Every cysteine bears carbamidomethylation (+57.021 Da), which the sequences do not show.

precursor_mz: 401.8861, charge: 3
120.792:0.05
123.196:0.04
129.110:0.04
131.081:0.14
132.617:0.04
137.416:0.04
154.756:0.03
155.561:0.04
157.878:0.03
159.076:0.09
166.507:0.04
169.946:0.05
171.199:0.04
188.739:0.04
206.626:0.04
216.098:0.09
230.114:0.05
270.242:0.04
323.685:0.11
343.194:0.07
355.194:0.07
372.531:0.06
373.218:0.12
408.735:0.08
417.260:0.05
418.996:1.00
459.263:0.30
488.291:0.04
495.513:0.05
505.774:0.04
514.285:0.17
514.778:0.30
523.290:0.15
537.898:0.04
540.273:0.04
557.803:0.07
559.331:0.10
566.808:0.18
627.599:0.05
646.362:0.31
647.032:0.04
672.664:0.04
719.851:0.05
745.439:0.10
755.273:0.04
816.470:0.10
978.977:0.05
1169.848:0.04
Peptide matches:
#1 ASQTAVSAANRK, 99%
Chemical formula: C48H86N18O18 | Monoisotopic mass: 1202.6367 Da | Mass error: -0.2 ppm | Intensity explained: 54% | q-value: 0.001 | Neutral mass: 1202.636 Da | Specificity: one end was not made by the enzyme | Order not shown by the fragments: N10-K12
Fragment assignments: a2 = 131.081, b2 = 159.076, internal-SQ = 216.098, internal-QT = 230.114, y6++ = 323.685, y7++ = 373.218, y8++ = 408.735, y3 = 417.260, y9++ = 459.263, y4 = 488.291, y10-H2O++ = 514.285, y10-NH3++ = 514.778, y10++ = 523.290, b6-H2O = 540.273, y11-H2O++ = 557.803, y5 = 559.331, y11++ = 566.808, y6 = 646.362, y7 = 745.439, y8 = 816.470

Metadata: The sample was taken from Saccharomyces cerevisiae. Mitoplast proteins acetone-precipitated, reduced, alkylated, trypsin-digested, oxidised with H2O2, C18 SPE; 5% kept for protein background, 95% enriched with anti-succinyllysine antibody resin; LC-MS/MS on LTQ Orbitrap Elite. The sample: material: mitochondria (mitoplasts); genotype: wild type; extract: anti-succinyllysine enrichment. Proteins were proteolysed with trypsin. Instrument and fragmentation method: LTQ Orbitrap Elite, HCD.